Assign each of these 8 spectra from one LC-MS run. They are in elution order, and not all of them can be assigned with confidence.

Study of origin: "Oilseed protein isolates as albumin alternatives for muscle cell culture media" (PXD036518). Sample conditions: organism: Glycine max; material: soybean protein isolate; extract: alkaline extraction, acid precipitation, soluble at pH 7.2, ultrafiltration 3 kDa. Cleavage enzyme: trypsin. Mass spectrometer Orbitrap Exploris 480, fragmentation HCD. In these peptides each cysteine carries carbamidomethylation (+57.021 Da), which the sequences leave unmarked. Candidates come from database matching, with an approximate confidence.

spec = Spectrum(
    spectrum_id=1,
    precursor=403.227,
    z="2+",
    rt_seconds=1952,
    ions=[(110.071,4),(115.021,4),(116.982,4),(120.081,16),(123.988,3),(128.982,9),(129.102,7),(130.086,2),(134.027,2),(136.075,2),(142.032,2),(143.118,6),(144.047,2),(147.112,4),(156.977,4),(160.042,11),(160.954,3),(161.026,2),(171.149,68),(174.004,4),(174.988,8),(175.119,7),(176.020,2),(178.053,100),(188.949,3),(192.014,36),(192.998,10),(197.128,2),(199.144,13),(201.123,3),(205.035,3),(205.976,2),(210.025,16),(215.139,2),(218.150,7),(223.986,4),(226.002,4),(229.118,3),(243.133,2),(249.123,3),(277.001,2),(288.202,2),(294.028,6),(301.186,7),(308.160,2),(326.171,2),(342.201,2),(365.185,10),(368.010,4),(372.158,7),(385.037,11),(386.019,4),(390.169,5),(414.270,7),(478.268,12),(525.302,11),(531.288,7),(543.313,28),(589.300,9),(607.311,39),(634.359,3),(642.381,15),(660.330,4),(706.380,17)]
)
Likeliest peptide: VVELM(ox)AK
Assignment confidence: very high, 99%
Explained intensity: 43%; Measured neutral mass: 804.439 Da; Stretches of unproven order: none
Annotation:
129.102	y1-H2O
130.086	y1-NH3
147.112	y1
171.149	a2
199.144	b2
201.123	y2-NH3
218.150	y2
301.186	y3-CH4SO
342.201	int. VEL
365.185	y3
372.158	int. ELM(ox)-H2O
390.169	int. ELM(ox)
414.270	y4-CH4SO
478.268	y4
543.313	y5-CH4SO
589.300	y5-H2O
607.311	y5
642.381	y6-CH4SO
706.380	y6

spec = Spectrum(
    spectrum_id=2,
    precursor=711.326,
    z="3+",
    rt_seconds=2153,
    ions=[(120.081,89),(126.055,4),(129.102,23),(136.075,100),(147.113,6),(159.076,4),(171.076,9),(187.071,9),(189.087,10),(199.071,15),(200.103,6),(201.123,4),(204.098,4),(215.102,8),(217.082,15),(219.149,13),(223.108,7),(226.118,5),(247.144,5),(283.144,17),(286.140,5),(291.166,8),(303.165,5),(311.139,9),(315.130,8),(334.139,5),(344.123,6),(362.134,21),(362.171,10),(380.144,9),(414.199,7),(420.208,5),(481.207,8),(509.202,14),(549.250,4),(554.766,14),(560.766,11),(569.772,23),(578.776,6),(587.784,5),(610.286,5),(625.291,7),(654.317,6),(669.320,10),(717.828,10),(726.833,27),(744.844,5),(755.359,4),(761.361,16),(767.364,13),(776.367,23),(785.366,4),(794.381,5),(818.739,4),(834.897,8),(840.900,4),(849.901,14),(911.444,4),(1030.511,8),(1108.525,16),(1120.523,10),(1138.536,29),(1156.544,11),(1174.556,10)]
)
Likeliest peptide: ESYFVDAQPQQK(hex)EEGSK
Assignment confidence: very low, 35%
Measured neutral mass: 2130.956 Da
Annotation:
120.081	F immonium
129.102	y1-H2O
136.075	Y immonium
147.113	y1
159.076	int. DA-CO
187.071	int. DA
189.087	a2
199.071	b2-H2O
200.103	int. AQ
215.102	int. VD
217.082	b2
219.149	int. FV-CO
226.118	int. QP
247.144	int. FV
283.144	int. YF-CO
286.140	int. VDA
291.166	y3
311.139	int. YF
315.130	int. DAQ
362.134	b3-H2O
362.171	int. FVD
380.144	b3
414.199	int. VDAQ
420.208	y4
509.202	b4-H2O
549.250	y5
587.784	y9-H2O^2+
744.844	y12-H2O^2+
794.381	y13-H2O^2+
1174.556	y9-H2O

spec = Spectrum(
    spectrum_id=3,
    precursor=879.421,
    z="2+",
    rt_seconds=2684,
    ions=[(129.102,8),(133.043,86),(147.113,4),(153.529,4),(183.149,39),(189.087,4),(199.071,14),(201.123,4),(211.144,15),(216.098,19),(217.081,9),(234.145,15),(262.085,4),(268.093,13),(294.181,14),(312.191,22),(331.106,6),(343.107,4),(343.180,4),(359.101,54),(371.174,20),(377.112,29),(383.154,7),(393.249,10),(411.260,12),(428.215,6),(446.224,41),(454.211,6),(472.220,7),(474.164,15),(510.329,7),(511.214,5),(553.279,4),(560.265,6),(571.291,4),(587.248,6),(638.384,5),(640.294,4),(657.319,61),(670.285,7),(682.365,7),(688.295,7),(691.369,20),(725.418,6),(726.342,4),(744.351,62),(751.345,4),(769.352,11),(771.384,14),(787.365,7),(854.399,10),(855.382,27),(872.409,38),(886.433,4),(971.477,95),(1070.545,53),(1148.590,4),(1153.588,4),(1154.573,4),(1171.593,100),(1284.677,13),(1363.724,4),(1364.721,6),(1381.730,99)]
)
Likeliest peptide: DTCPITVVQSPNPN(deam)SK
Assignment confidence: very high, 98%
Explained intensity: 93%; Measured neutral mass: 1756.827 Da; Stretches of unproven order: D1-T2, P13-N14
Annotation:
129.102	y1-H2O
133.043	C(cam) immonium
147.113	y1
183.149	int. PI-CO
189.087	a2
199.071	b2-H2O
201.123	int. TV
211.144	int. PI
216.098	int. QS
217.081	b2
234.145	y2
262.085	int. TC
294.181	int. PIT-H2O
312.191	int. PIT
359.101	b3-H2O
371.174	int. CPI
377.112	b3
411.260	int. PITV
428.215	y4-H2O
446.224	y4
472.220	int. TCPI
474.164	b4
510.329	int. PITVV
511.214	int. PNPN(deam)S
560.265	y5
587.248	b5
638.384	int. PITVVQ
640.294	y6-NH3
657.319	y6
670.285	b6-H2O
682.365	y13-H2O^2+
688.295	b6
691.369	y13^2+
726.342	y7-H2O
744.351	y7
769.352	b7-H2O
771.384	y14^2+
787.365	b7
854.399	y8-H2O
855.382	y8-NH3
872.409	y8
886.433	b8
971.477	y9
1070.545	y10
1153.588	y11-H2O
1154.573	y11-NH3
1171.593	y11
1284.677	y12
1363.724	y13-H2O
1381.730	y13

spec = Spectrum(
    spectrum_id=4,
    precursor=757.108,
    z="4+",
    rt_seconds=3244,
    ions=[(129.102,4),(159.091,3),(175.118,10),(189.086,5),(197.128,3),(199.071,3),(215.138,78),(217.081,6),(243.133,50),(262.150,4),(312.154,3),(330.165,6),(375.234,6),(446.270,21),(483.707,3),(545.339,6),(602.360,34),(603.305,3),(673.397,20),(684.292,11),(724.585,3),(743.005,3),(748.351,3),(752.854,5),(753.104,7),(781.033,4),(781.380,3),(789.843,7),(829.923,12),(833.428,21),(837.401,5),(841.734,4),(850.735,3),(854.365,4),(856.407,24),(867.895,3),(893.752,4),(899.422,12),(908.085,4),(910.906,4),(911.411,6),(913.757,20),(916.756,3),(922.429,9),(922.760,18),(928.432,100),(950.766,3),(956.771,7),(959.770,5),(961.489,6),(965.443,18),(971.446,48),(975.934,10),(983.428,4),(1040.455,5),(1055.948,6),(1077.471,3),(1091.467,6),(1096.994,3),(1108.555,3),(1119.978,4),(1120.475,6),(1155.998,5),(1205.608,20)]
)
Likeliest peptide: IESEGGLIETWNPNNKPFQCAGVALSR with a calcium ion in place of two protons (+37.947 Da) (unlocalised)
Assignment confidence: high, 90%
Measured neutral mass: 3024.403 Da
Annotation:
159.091	W immonium
175.118	y1
189.086	int. ES-CO
199.071	int. ES-H2O
215.138	a2
217.081	int. ES
243.133	b2
262.150	y2
312.154	b3-H2O
330.165	b3
375.234	y3
446.270	y4
545.339	y5
602.360	y6
603.305	y11^2+
673.397	y7
743.005	y19^3+
752.854	precursor-NH3^4+
753.104	precursor-NH3^4+ isotope
829.923	y15^2+
833.428	y8
837.401	y22^3+
856.407	y23^3+
899.422	y24^3+
910.906	b16^2+
911.411	b16^2+ isotope
928.432	y25^3+
961.489	y9
971.446	y26^3+
1096.994	b19^2+
1108.555	y10
1205.608	y11

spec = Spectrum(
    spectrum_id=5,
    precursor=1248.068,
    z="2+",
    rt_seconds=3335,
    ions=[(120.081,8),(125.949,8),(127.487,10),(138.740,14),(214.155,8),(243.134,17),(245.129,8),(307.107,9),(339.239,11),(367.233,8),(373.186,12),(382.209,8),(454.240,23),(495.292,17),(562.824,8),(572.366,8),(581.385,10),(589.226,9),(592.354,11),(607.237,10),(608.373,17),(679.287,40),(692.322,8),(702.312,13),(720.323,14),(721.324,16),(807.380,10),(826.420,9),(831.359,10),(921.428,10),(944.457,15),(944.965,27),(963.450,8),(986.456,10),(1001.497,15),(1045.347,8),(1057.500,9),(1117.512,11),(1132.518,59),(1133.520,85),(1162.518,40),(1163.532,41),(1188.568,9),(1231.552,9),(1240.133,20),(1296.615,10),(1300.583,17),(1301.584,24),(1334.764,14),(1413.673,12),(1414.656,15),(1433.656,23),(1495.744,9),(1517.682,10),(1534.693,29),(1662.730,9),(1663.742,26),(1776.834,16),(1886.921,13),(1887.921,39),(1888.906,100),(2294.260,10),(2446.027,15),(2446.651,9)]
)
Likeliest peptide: IESEGGFIETWNPNNKPFQCAG
Assignment confidence: high, 90%
Explained intensity: 18%; Measured neutral mass: 2494.121 Da; Stretches of unproven order: I1-E2, S3-F7, E9-N12, P13-N14, P17-Q19, C20-G22
Annotation:
120.081	F immonium
243.134	b2
307.107	y3
679.287	y6
692.322	a7
702.312	b7-H2O
720.323	b7
807.380	y7
921.428	y8
1132.518	y10
1231.552	b11-H2O
1662.730	y14

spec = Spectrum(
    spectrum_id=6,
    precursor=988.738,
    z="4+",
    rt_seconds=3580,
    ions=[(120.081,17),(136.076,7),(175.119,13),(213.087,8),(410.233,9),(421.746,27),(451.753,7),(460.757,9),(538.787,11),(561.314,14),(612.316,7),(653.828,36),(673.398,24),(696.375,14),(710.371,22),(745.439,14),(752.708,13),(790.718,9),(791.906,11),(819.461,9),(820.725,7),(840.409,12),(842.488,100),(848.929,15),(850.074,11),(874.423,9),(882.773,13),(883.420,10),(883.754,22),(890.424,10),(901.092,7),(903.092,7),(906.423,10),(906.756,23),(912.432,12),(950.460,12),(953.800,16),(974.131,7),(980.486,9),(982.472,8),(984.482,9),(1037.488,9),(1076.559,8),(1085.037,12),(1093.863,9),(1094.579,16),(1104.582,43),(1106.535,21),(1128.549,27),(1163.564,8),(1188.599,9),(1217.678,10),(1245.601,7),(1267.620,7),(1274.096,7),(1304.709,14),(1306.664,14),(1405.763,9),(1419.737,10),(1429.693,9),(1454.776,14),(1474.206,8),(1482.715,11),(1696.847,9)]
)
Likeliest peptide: not identified
Measured neutral mass: 3950.923 Da

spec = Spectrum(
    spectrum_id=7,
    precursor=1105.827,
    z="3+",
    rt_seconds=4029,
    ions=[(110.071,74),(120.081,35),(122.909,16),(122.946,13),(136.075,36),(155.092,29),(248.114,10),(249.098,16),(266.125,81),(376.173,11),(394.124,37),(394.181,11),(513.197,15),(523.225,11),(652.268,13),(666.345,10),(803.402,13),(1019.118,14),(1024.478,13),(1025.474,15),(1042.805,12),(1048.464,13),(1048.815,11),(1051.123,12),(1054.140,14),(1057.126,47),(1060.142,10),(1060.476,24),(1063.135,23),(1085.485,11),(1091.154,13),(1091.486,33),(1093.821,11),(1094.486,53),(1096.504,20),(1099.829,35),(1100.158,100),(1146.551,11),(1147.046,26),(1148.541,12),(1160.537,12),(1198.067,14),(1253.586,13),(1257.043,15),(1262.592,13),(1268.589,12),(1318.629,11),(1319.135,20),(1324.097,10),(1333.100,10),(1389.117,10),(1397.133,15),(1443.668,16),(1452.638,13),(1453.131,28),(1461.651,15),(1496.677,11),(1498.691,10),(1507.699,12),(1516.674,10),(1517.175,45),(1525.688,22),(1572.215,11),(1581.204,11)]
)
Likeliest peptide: HQQEEENEGGSILSGFTLEFLEHAFSVDK + a calcium ion in place of two protons (+37.947 Da) (site open)
Assignment confidence: low, 40%
Measured neutral mass: 3314.459 Da
Annotation:
110.071	H immonium
120.081	F immonium
248.114	b2-H2O
249.098	b2-NH3
266.125	b2
376.173	b3-H2O
394.181	b3
523.225	b4
652.268	b5
666.345	y6
803.402	y7
1060.142	y28^3+
1060.476	y28^3+ isotope
1099.829	precursor-H2O^3+
1100.158	precursor-NH3^3+
1146.551	y21^2+
1147.046	y21^2+ isotope
1257.043	b22^2+
1324.097	y24-NH3^2+
1397.133	y25^2+
1452.638	y26-H2O^2+
1453.131	y26-NH3^2+
1461.651	y26^2+
1516.674	y27-H2O^2+
1517.175	y27-NH3^2+
1525.688	y27^2+
1581.204	y28-NH3^2+

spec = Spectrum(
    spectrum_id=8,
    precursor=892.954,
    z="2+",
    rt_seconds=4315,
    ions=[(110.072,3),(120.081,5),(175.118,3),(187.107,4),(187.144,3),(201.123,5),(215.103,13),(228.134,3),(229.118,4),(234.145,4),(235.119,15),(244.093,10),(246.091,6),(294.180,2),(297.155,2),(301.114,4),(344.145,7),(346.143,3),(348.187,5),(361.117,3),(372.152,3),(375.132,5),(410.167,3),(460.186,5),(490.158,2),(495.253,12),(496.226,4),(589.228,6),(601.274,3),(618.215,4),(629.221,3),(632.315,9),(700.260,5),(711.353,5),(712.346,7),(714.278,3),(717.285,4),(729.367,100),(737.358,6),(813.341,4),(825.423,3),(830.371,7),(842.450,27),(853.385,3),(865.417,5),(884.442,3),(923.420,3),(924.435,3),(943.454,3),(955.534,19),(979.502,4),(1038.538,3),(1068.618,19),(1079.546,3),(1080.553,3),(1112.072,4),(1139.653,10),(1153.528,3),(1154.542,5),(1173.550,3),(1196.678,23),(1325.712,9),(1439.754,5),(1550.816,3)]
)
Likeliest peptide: VDMNEGALLLPHFNSK
Assignment confidence: very high, 99%
Explained intensity: 81%; Measured neutral mass: 1783.893 Da; Stretches of unproven order: V1-D2, S15-K16
Annotation:
110.072	H immonium
120.081	F immonium
187.107	a2
215.103	b2
234.145	y2
235.119	int. PH
244.093	int. NE
246.091	int. MN
301.114	int. NEG
346.143	b3
348.187	y3
361.117	int. DMN
372.152	int. NEGA
375.132	int. MNE
460.186	b4
490.158	int. DMNE
495.253	y4
496.226	int. PHFN
589.228	b5
629.221	b6-NH3
632.315	y5
700.260	b7-NH3
711.353	y6-H2O
712.346	y6-NH3
717.285	b7
729.367	y6
813.341	b8-NH3
825.423	y7-NH3
830.371	b8
842.450	y7
884.442	precursor-NH3^2+
943.454	b9
955.534	y8
1068.618	y9
1139.653	y10
1196.678	y11
1325.712	y12
1439.754	y13